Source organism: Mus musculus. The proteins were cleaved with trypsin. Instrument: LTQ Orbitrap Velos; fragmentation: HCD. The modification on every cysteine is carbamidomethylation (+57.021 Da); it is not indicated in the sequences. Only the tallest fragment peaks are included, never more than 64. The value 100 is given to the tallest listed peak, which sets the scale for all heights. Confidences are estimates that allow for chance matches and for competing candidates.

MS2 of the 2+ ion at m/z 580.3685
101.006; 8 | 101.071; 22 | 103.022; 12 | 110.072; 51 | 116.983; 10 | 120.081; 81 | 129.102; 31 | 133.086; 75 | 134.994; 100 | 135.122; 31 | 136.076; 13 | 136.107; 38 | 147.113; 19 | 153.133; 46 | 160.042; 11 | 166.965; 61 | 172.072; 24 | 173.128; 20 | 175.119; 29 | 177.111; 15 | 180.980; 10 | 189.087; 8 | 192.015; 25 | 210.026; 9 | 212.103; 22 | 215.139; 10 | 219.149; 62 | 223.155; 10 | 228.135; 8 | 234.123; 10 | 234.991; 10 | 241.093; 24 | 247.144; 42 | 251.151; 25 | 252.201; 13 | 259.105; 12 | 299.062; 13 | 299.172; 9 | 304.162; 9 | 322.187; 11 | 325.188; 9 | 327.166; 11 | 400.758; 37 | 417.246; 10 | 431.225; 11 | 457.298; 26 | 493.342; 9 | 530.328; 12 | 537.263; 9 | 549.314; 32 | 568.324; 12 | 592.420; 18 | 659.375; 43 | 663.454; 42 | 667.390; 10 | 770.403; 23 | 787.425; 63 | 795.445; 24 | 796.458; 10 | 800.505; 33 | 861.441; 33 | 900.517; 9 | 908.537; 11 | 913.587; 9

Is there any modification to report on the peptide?
Yes, the peptide carries a heavy SILAC label on K10.

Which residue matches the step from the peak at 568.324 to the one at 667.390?
It works out to 99.066, which fits valine (V) (residue mass 99.068).

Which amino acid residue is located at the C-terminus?
Lysine, written K.

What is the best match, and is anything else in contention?
FVLHAVQLVK[+6.0201]
Posterior probability: 99%

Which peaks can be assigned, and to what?
- 153.133: y1
- 252.201: y2
- 493.342: y4
- 592.420: y5
- 663.454: y6
- 800.505: y7
- 400.758: y7^2+
- 913.587: y8
- 457.298: y8^2+
- 247.144: b2
- 568.324: b5
- 667.390: b6
- 795.445: b7
- 908.537: b8
- 135.122: y1-H2O
- 136.107: y1-NH3
- 219.149: a2
- 299.172: internal AVQ
- 322.187: internal LHA
- 101.071: imm. Q
- 110.072: imm. H
- 120.081: imm. F

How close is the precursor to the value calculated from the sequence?
By calculation the m/z is 580.3683, which means an error of +0.3 ppm.